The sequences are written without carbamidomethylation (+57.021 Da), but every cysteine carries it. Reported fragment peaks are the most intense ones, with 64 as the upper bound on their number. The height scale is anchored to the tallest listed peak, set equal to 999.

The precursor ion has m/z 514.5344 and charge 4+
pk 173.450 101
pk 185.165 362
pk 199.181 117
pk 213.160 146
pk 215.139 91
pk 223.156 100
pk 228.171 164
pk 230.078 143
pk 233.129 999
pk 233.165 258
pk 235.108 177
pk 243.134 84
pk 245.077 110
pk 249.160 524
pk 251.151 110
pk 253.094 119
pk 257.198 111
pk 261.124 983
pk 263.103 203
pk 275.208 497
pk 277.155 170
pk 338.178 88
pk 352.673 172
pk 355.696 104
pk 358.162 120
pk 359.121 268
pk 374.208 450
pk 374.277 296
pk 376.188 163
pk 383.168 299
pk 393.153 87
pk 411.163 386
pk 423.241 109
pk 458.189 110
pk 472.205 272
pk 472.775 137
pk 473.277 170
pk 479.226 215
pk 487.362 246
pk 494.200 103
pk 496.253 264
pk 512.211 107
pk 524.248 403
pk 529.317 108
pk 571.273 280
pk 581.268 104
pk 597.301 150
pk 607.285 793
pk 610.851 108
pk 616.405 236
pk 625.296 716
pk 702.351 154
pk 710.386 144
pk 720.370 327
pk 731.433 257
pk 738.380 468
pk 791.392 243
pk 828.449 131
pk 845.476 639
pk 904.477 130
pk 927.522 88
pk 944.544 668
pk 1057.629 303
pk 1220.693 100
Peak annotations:
y2 +KK	275.208
y3 +V	374.277
y4 +L	487.362
y5 +E	616.405
y6 +D	731.433
y7 +N	845.476
y7++	423.241
y8 +V	944.544
y8++	472.775
y9 +I	1057.629
y9++	529.317
y10 +Y	1220.693
y10++	610.851
b4	411.163
b5 +I	524.248
b6 +T	625.296
b7 +L	738.380
b13++	720.370
y2-H2O	257.198
y7-NH3	828.449
y8-NH3	927.522
b4-H2O	393.153
b6-H2O	607.285
a4	383.168
a5	496.253
a6	597.301
a7	710.386
internal IV-CO	185.165
internal IV	213.160
internal IT	215.139
internal HI-CO	223.156
internal VK	228.171
internal ND	230.078
internal PY-CO	233.129
internal EL	243.134
internal DE	245.077
internal YI-CO	249.160
internal HI	251.151
internal DH	253.094
internal PY	261.124
internal YI	277.155
internal DEL	358.162
internal NDE	359.121
internal LPY	374.208
internal VNDE	458.189
internal NDEL	472.205
internal PYIV	473.277
internal PYIVND	702.351
Best match: GTDHITLPYIVNDELVKK
Probability: 99%
Competing matches: none in contention
Monoisotopic mass: 2054.1048 Da
Error: +1.8 ppm
Bonds covered: 13 of 17
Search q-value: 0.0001
Source protein: Urocanate hydratase (hutU, D5RDU2)
Protein's organism: Fusobacterium nucleatum
Neutral mass: 2054.108 Da

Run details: The sample derives from Fusobacterium nucleatum subsp. nucleatum ATCC 23726. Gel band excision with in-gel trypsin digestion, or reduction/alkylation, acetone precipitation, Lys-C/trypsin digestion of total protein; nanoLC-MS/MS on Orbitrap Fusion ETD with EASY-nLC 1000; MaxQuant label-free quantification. Sample details: strain: ATCC 23726; material: cells; genome: NZ_CP028109.1. The proteins had been digested by trypsin. Instrument: Orbitrap Fusion; fragmentation: HCD.